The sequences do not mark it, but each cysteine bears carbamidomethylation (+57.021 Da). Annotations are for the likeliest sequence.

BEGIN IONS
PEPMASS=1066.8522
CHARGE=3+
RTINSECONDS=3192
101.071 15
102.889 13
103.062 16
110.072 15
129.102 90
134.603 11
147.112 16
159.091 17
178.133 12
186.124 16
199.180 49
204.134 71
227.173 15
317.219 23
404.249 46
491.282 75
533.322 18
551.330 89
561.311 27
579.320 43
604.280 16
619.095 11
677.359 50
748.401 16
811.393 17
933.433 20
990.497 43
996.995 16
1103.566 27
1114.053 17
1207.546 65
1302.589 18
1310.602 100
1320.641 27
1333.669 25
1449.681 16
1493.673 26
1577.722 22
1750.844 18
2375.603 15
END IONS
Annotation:
ion	m/z
imm. Q	101.07
imm. H	110.07
y1-H2O	129.10
y1	147.11
imm. W	159.09
y2-H2O	186.12
a2	199.18
y2	204.13
b2	227.17
y3	317.22
y4	404.25
y5	491.28
a5	551.33
b5-H2O	561.31
b5	579.32
b11^2	604.28
y6	677.36
y7	748.40
y14^2	811.39
b16^2	933.43
y9	990.50
y10	1103.57
b11	1207.55
y23^2	1310.60
b12	1320.64
y12	1333.67
b14	1577.72
y15	1750.84
Leading candidate: LIQSHPESAEDLQEKCTELNQAWSSLGK (very strong, 99%)
Molecular formula: C136H216N38O49S; Theoretical neutral mass: 3197.5299 Da; Precursor error: +1.5 ppm; Matched intensity: 85%; Cleavages seen: 16 of 27; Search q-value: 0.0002; Protein match: Spectrin alpha chain, non-erythrocytic 1 (SPTAN1, Q13813); Residues: 1299-1326; Organism: Homo sapiens; Measured neutral mass: 3197.535 Da

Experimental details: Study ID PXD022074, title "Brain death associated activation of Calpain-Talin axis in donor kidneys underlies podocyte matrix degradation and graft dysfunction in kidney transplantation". Sample organism: Homo sapiens. Experimental condition: run type: fraction series; material: kidney cortex biopsy, pooled; fraction: gel slice 04. Digested with trypsin. The peptides were measured on Q Exactive HF.